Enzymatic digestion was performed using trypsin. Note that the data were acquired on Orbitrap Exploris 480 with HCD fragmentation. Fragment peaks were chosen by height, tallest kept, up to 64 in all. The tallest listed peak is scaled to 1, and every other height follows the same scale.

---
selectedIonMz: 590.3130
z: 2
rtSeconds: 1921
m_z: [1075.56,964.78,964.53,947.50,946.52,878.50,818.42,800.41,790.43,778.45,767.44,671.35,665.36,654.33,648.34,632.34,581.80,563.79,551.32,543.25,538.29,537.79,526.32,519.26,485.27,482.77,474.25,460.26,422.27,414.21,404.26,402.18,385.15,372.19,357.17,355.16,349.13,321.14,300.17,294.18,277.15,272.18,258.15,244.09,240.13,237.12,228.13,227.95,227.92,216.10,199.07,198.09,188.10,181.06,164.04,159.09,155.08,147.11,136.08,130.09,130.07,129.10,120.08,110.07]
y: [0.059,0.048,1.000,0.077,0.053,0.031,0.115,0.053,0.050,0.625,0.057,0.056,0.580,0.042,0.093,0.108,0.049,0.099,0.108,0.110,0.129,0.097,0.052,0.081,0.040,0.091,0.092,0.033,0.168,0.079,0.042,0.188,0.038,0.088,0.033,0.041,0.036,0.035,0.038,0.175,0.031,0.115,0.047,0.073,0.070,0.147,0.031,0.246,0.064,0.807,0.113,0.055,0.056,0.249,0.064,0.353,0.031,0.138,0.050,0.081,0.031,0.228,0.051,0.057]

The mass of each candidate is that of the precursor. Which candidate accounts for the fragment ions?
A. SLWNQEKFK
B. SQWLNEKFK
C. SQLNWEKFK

The answer is B, SQWLNEKFK.

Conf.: confident
Ions assigned: 120.08 = F immonium; 129.10 = y1-18; 130.09 = y1-17; 147.11 = y1; 159.09 = W immonium; 188.10 = a2; 198.09 = b2-18; 199.07 = b2-17; 216.10 = b2; 228.13 = LN internal; 240.13 = EK-18 internal; 244.09 = NE internal; 258.15 = EK internal; 272.18 = WL-28 internal; 277.15 = y2-17; 294.18 = y2; 300.17 = WL internal; 372.19 = NEK internal; 385.15 = b3-17; 402.18 = b3; 404.26 = y3-18; 414.21 = WLN internal; 422.27 = y3; 474.25 = y7-17^2; 482.77 = y7^2; 485.27 = LNEK internal; 519.26 = NEKF internal; 537.79 = y8-18^2; 538.29 = y8-17^2; 543.25 = WLNE internal; 551.32 = y4; 581.80 = precursor-17^2; 648.34 = y5-17; 665.36 = y5; 778.45 = y6; 946.52 = y7-18; 947.50 = y7-17; 964.53 = y7; 1075.56 = y8-17